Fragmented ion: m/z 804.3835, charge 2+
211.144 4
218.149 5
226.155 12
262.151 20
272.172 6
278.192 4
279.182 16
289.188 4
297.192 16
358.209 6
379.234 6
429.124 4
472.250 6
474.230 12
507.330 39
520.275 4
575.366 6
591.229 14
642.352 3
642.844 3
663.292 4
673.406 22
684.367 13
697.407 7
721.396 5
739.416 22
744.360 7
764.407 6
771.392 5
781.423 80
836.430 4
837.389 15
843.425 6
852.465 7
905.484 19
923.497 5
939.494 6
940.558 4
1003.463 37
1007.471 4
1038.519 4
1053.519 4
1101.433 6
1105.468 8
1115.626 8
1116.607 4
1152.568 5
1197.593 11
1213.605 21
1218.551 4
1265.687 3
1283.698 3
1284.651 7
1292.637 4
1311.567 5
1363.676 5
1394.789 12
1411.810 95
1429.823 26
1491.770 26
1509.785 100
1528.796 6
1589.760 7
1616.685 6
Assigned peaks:
ion	m/z
y2 +AK	218.15
y3 +A	289.19
y8	837.39
y10 +PS[+79.9663]	1101.43
y12 +PL	1311.57
b2 +KP	226.16
b3 +A	297.19
b5 +PL	507.33
b7 +PS[+79.9663]	771.39
b10 +PGL	1038.52
b11 +N	1152.57
y4-H3PO4	358.21
y5-H3PO4	472.25
y7-H3PO4	642.35
y8-H3PO4	739.42
y10-H3PO4	1003.46
y12-H3PO4	1213.61
y13-H3PO4	1284.65
b3-H2O	279.18
b7-H3PO4	673.41
b10-H3PO4	940.56
b13-H3PO4	1292.64
b14-H3PO4	1363.68
int. PAPL	379.23
Peptide candidates:
1. KPAPLPS[+79.9663]PGLNS[+79.9663]AAK - 99%
PTMs: phosphorylation on S7 and phosphorylation on S12
Molecular formula: C65H112N18O25P2
Calculated mass: 1606.7521 Da
Mass error: +0.2 ppm
Share of listed intensity explained: 33%
Bond coverage: 8 of 14
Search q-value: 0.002
Protein: B-cell lymphoma/leukemia 11B (BCL11B, Q9C0K0)
Protein positions: 672-686
Species: Homo sapiens
Observed mass: 1606.752 Da
Residues whose order the peaks leave open: K1-P2, P4-L5, P6-S7, P8-L10, A14-K15

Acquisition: Biological source: Homo sapiens. SDS/TCEP lysis, SP3 digestion with Lys-C/trypsin, TiO2 then Fe-NTA phosphopeptide enrichment, high-pH C18 fractionation into 12 concatenated fractions; SILAC (light/medium/heavy) analysed on Q Exactive HF-X. The proteins underwent trypsin digestion. Recorded on Q Exactive HF-X. Note that fragments of known charge are reported as if singly charged.